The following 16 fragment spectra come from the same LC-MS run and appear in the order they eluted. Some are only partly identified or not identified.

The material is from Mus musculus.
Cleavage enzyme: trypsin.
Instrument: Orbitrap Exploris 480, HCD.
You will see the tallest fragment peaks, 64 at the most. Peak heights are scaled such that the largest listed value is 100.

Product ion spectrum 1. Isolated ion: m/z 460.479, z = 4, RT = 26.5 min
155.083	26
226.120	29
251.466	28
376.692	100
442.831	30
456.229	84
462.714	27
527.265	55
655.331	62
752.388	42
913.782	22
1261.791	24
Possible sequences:
#1 KEKDQDELTPGAAGHSR, 0.90
Modifications: none; Matched intensity: 80%; Bonds covered: 4 of 16
Peaks accounted for:
ion	m/z
PG internal	155.083
PGA internal	226.120
y8+++	251.466
y8++	376.692
y4	456.229
y5	527.265
y7	655.331
y8	752.388

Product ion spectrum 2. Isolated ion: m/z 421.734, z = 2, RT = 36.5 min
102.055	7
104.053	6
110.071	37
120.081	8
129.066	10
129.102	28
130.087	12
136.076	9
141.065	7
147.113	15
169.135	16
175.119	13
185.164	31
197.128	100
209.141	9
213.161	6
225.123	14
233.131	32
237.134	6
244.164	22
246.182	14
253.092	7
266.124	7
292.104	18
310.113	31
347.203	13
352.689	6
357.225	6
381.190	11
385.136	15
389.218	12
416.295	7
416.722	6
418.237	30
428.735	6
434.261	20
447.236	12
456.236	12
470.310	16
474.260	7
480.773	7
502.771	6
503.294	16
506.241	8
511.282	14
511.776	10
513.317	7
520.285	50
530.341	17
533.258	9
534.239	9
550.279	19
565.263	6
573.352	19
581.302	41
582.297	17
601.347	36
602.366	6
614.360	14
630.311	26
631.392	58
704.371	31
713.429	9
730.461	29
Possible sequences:
#1 LVPDGDVK, 0.90
Modifications: none; Matched intensity: 16%; Bonds covered: 5 of 7
Peaks accounted for:
ion	m/z
y1-H2O	129.102
y1-NH3	130.087
y1	147.113
a2	185.164
b2	213.161
y2	246.182
y4	418.237
y5	533.258
y6	630.311

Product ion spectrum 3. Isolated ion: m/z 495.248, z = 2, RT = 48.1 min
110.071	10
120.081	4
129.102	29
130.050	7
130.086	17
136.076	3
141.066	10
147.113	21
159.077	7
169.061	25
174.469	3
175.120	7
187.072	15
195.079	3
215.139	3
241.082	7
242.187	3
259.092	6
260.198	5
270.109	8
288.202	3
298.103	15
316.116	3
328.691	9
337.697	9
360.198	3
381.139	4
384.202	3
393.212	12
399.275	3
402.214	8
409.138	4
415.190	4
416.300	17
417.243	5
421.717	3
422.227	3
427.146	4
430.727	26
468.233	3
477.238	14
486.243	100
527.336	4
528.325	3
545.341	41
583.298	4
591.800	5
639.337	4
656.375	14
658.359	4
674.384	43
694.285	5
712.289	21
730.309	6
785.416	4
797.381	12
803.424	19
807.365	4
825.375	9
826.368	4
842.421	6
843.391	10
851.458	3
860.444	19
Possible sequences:
#1 EDAERELK, 0.80
#2 EDAEERLK, 0.15
Peaks accounted for (top candidate):
ion	m/z
y1-H2O	129.102
y1-NH3	130.086
y1	147.113
DA-CO internal	159.077
DA internal	187.072
y2-H2O	242.187
y2	260.198
b3-H2O	298.103
b3	316.116
y5-H2O++	328.691
y5++	337.697
y7-H2O++	421.717
b4-H2O	427.146
y7++	430.727
prec-H2O++	486.243
y4-H2O	527.336
y4	545.341
y5-H2O	656.375
y5	674.384
b6-H2O	712.289
b6	730.309
b7-H2O	825.375
b7-NH3	826.368
b7	843.391
y7	860.444

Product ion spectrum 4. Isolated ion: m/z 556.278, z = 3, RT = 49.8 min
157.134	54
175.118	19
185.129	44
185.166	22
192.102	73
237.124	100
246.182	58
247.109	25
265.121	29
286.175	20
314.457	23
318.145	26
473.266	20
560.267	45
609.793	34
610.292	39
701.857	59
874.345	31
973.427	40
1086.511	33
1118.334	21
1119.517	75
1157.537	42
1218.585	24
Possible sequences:
#1 YTALVDQEEKEDVK, 0.90
Modifications: none; Matched intensity: 66%; Bonds covered: 4 of 13
Peaks accounted for:
ion	m/z
AL-CO internal	157.134
AL internal	185.129
a2	237.124
y2	246.182
b2-H2O	247.109
b2	265.121
TAL internal	286.175
b3-H2O	318.145
y9++	560.267
y10++	609.793
y10++ M+1	610.292
y12++	701.857
y9	1119.517
y10	1218.585

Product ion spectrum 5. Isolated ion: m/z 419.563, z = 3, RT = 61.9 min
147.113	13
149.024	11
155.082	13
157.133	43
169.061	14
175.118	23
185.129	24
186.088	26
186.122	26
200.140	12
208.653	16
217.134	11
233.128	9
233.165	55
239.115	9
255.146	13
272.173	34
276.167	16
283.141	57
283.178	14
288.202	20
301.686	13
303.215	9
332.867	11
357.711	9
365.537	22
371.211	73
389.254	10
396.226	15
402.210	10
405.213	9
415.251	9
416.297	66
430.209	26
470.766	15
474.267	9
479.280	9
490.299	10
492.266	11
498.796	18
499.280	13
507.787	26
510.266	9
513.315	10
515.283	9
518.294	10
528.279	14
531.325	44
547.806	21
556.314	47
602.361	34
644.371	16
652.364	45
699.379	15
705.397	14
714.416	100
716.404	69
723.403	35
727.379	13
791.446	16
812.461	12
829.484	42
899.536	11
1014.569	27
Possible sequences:
#1 NITHFGPTTLR, 0.90
Modifications: none; Matched intensity: 11%; Bonds covered: 7 of 10
Peaks accounted for:
ion	m/z
y1	175.118
y3-H2O++	186.122
a2	200.140
y2	288.202
y3	389.254
y7++	396.226
y4	490.299
y9++	515.283
y6	644.371
y7	791.446
Probably mixed in: FPGQLNADLRK, 3+, precursor 420.23. Ions: y1 147.113, y2 303.215, y3 416.297, b4 430.209, y4 531.325, y5 602.361, y6 716.404, y9 1014.569

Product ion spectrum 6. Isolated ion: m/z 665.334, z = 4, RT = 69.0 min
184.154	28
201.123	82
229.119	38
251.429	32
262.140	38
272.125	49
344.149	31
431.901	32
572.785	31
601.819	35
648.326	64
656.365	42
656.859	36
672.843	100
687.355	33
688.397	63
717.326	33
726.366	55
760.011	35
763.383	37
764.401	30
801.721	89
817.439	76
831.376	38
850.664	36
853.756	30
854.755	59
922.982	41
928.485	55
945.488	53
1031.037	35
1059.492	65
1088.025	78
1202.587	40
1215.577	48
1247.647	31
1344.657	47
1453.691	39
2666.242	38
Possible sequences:
#1 VGVDLDESLKEEPSSQQEANKLDK, 0.90
Modifications: none; Matched intensity: 49%; Bonds covered: 11 of 23
Peaks accounted for:
ion	m/z
SL internal	201.123
DL internal	229.119
y2	262.140
GVD internal	272.125
y12++	672.843
y18+++	687.355
y6	688.397
y20+++	763.383
y21+++	801.721
y7	817.439
y23+++	853.756
y8-NH3	928.485
y8	945.488
y19++	1088.025
y11	1247.647
y12	1344.657

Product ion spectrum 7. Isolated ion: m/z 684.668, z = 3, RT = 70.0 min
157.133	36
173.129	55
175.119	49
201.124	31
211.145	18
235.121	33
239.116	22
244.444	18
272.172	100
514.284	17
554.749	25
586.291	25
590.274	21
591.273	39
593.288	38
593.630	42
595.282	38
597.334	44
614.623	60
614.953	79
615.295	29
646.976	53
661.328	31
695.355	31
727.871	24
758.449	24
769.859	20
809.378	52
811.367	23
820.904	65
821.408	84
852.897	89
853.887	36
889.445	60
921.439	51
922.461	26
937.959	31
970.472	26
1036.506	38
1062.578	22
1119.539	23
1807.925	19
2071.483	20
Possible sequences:
#1 IPHWERGEESAVM[Oxidation]LEPR, 0.90
Modifications: oxidation on M13; Matched intensity: 46%; Bonds covered: 8 of 16
Peaks accounted for:
ion	m/z
y1	175.119
b2	211.145
y2	272.172
y5-CH4SO	597.334
y15+++	614.623
y15+++ M+1	614.953
y16+++	646.976
y5	661.328
y12++	695.355
b13++	769.859
y14-CH4SO++	820.904
y14-CH4SO++ M+1	821.408
y14++	852.897
y15++	921.439

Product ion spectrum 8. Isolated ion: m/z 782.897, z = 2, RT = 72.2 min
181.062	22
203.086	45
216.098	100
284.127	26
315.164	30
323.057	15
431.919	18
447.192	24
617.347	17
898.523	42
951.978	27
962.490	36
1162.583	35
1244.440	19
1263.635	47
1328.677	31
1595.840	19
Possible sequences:
#1 AMVTSLEDSLNKEK, 0.90
Modifications: none; Matched intensity: 35%; Bonds covered: 4 of 13
Peaks accounted for:
ion	m/z
b2	203.086
SLN internal	315.164
y8	962.490
y10	1162.583
y11	1263.635

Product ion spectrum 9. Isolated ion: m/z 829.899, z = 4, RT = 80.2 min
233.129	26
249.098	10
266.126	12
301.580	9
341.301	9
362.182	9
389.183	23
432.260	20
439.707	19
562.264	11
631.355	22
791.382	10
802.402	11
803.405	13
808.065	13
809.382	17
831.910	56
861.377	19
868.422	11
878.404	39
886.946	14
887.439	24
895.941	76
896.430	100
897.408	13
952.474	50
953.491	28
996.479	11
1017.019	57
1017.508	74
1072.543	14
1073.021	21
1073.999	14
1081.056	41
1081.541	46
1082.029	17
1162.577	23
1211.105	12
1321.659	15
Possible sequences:
#1 QHIAETESPYQELQGQRPEVYSDLNTQR, 0.90
Modifications: none; Matched intensity: 57%; Bonds covered: 13 of 27
Peaks accounted for:
ion	m/z
b2-NH3	249.098
b2	266.126
b3-NH3	362.182
PYQ internal	389.183
b8-H2O++	439.707
b5-NH3	562.264
y5	631.355
b7-H2O	791.382
y13++	803.405
b7	809.382
y14++	831.910
b8-H2O	878.404
y15-H2O++	886.946
y15-NH3++	887.439
y15++	895.941
y16++	952.474
y8	996.479
y17++	1017.019
y18-NH3++	1072.543
y18++	1081.056
y19++	1162.577
y20++	1211.105
y11	1321.659

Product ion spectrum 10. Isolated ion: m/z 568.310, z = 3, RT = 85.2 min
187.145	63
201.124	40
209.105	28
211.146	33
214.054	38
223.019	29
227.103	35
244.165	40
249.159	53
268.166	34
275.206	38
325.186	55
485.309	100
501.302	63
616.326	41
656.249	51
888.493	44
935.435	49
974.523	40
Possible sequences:
#1 LYAHTIAGFLDPEKK, 0.90
Modifications: none; Matched intensity: 27%; Bonds covered: 4 of 14
Peaks accounted for:
ion	m/z
a2	249.159
y2	275.206
y4	501.302
y5	616.326
b9	974.523

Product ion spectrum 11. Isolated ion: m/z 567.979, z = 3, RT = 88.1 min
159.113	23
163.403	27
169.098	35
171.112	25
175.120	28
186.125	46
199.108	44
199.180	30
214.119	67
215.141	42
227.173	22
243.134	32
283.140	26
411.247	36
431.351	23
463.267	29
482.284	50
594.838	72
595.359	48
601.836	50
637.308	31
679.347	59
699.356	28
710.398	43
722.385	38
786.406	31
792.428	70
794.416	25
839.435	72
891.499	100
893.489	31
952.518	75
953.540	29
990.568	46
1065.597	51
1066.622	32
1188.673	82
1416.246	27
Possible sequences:
#1 VNSVNPTVVLTDMGKK, 0.90
Modifications: none; Matched intensity: 44%; Bonds covered: 7 of 15
Peaks accounted for:
ion	m/z
PT-CO internal	171.112
a2	186.125
PT internal	199.108
b2	214.119
LT internal	215.141
b3-H2O	283.140
y4	463.267
y11++	594.838
y6	679.347
y7	792.428
y8	891.499
y9	990.568
y11	1188.673

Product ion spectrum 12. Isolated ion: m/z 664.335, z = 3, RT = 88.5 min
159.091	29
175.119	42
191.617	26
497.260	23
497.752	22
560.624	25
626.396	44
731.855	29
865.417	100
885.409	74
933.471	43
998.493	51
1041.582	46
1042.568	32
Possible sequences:
#1 NRDDALEAIKGNLDGFSR, 0.60
Peaks accounted for:
ion	m/z
y1	175.119
y9++	497.260
y8	865.417
b8	885.409
b9	998.493

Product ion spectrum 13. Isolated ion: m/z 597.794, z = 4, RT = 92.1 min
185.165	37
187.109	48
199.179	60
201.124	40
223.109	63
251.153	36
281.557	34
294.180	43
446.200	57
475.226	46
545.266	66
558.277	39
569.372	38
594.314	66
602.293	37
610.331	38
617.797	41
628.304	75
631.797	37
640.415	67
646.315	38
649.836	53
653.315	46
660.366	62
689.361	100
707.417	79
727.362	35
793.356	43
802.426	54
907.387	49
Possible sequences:
#1 SRSDVTM[Oxidation]NFDVENAVLGKDFK, 0.90
Modifications: oxidation on M7; Matched intensity: 36%; Bonds covered: 9 of 20
Peaks accounted for:
ion	m/z
y2	294.180
b4	446.200
b5	545.266
y5	594.314
y11++	610.331
b6-H2O	628.304
b6	646.315
y6	707.417
b7	793.356
b8	907.387

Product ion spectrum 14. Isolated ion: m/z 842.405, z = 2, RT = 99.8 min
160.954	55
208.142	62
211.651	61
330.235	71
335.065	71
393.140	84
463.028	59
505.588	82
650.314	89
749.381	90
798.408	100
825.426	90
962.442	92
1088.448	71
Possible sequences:
#1 YNDWDKIVSWTEK, 0.90
Modifications: none; Matched intensity: 24%; Bonds covered: 3 of 12
Peaks accounted for:
ion	m/z
b3	393.140
y5	650.314
y6	749.381

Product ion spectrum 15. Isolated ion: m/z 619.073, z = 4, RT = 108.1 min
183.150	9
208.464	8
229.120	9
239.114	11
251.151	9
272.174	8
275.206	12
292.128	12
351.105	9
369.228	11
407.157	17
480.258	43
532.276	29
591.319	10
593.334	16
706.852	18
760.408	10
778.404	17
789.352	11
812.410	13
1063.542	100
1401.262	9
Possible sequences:
#1 HTLQLQGLDSGFIPSVQDFDKK, 0.60
Peaks accounted for:
ion	m/z
LD internal	229.120
b2	239.114
y2	275.206
SGF internal	292.128
DSGF internal	407.157
b4	480.258
y9++	532.276
b5	593.334
b7-H2O	760.408
y9	1063.542

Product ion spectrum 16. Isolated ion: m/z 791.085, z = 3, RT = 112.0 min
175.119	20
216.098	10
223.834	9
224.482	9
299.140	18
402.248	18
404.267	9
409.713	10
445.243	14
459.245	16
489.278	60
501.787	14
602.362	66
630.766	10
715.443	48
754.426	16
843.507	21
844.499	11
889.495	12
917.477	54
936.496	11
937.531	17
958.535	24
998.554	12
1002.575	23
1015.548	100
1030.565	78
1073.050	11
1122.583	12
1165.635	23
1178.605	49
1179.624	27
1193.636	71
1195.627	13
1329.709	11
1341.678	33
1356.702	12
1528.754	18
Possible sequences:
#1 VQLREQYLYYGDQLLSLNR, 0.99
Modifications: none; Matched intensity: 77%; Bonds covered: 12 of 18
Peaks accounted for:
ion	m/z
y1	175.119
y3	402.248
b7++	459.245
y4	489.278
y5	602.362
y6	715.443
b6	754.426
y7	843.507
a7	889.495
b7	917.477
y8	958.535
a8	1002.575
y9	1015.548
b8	1030.565
a9	1165.635
y10	1178.605
b9	1193.636
y11	1341.678
b10	1356.702
b12	1528.754